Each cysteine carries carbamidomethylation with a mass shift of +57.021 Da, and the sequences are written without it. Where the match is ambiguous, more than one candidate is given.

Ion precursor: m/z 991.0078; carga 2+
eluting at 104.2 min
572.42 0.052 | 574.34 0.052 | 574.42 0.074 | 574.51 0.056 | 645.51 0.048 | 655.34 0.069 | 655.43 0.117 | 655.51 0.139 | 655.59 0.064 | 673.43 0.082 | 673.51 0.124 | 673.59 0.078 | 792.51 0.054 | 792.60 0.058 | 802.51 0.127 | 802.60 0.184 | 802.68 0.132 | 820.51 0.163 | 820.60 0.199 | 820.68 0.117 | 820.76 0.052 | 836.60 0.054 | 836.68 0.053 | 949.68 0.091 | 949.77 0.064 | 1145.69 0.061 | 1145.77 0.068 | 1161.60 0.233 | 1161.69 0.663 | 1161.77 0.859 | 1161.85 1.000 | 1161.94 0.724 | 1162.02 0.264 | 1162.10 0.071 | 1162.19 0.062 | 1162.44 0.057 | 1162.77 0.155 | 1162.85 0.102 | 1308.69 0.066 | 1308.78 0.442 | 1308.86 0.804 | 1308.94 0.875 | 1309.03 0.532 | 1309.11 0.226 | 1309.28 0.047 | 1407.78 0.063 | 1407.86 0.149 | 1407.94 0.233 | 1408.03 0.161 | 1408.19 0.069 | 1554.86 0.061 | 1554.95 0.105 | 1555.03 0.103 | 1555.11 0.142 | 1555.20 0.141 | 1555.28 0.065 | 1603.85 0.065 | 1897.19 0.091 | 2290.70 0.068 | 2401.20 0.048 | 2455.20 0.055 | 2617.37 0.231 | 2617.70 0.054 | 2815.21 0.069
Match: TPDIFVFPDINAGNIGYK
Estimated probability: 90%
Formula: C93H137N21O27; Precursor error: +0.9 ppm; Intensity explained: 29%; Bonds covered: 6 of 17; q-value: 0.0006; Cleavage: one end was not made by the enzyme; Stretches of unproven order: T1-I4, P8-D9, N11-K18
What each peak is:
mz,ion
1161.85,y11
1308.94,y12
1407.94,y13
820.60,b7
802.60,b7-H2O
1555.11,y14
655.51,b6-H2O
673.51,b6
949.68,y9
574.42,b5
1145.77,b10
792.60,a7
836.60,y8
572.42,y11-H2O++
645.51,a6

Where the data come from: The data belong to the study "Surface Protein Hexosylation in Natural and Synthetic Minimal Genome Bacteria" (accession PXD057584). The study's record names Mycoplasmoides genitalium G37 and Mycoplasma mycoides subsp. capri str. GM12. Protease for the digest: trypsin. Instrument: LTQ Orbitrap Velos Pro. Expect fragment mass errors of up to 0.5 m/z.